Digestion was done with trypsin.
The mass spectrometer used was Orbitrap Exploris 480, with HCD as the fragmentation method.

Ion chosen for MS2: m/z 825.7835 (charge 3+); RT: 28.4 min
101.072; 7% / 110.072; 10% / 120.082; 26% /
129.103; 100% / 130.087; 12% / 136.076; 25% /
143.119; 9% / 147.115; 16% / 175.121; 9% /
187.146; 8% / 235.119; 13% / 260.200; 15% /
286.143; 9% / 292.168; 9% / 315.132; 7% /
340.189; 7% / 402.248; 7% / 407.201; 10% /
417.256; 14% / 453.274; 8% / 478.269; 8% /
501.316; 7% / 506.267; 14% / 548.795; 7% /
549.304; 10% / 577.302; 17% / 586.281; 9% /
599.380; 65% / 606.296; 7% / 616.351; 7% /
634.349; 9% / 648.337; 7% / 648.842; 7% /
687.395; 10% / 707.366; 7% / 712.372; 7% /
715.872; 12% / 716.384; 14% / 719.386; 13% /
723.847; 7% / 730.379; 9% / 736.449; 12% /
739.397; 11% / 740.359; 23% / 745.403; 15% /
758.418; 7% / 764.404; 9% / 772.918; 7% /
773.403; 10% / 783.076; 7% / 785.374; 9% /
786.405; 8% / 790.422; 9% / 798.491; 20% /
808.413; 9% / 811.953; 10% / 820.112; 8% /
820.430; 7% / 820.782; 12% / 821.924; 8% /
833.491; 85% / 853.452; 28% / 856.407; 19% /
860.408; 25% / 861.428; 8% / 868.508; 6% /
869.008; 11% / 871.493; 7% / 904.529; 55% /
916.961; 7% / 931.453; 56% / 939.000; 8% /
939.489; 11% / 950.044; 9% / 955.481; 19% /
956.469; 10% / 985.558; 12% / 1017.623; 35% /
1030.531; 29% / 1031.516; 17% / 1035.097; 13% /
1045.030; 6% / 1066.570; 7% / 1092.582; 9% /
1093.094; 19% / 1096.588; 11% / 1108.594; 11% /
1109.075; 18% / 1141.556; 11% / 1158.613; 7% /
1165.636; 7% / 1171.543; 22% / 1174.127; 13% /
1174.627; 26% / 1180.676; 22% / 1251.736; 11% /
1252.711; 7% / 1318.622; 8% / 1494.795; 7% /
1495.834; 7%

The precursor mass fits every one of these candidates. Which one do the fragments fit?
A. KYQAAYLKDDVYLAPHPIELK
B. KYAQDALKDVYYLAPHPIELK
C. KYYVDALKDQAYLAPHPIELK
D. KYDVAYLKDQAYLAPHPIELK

(D)
Matched b and y fragment ions: 17 for A, 19 for B, 24 for C and 28 for D.

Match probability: 0.99
Annotated peaks:
147.115,y1
260.200,y2
599.380,y5
736.449,y6
833.491,y7
417.256,y7^2
904.529,y8
1017.623,y9
1180.676,y10
1251.736,y11
1494.795,y13
811.953,y14^2
868.508,y15^2
950.044,y16^2
985.558,y17^2
1035.097,y18^2
1092.582,y19^2
1174.127,y20^2
292.168,b2
407.201,b3
506.267,b4
577.302,b5
740.359,b6
853.452,b7
1096.588,b9
548.795,b9^2
648.337,b11^2
786.405,b13^2
821.924,b14^2
939.000,b16^2
1108.594,b19^2
129.103,y1-H2O
130.087,y1-NH3
739.397,y13-NH3^2
1165.636,y20-NH3^2
478.269,a4
549.304,a5
712.372,a6
820.112,prec-NH3^3
235.119,int(PH)
286.143,int(DVA)
315.132,int(DQA)
340.189,int(PIE)
453.274,int(PIEL)
101.072,immonium Q
110.072,immonium H
136.076,immonium Y
648.842,b11^2 M+1
869.008,y15^2 M+1
1174.627,y20^2 M+1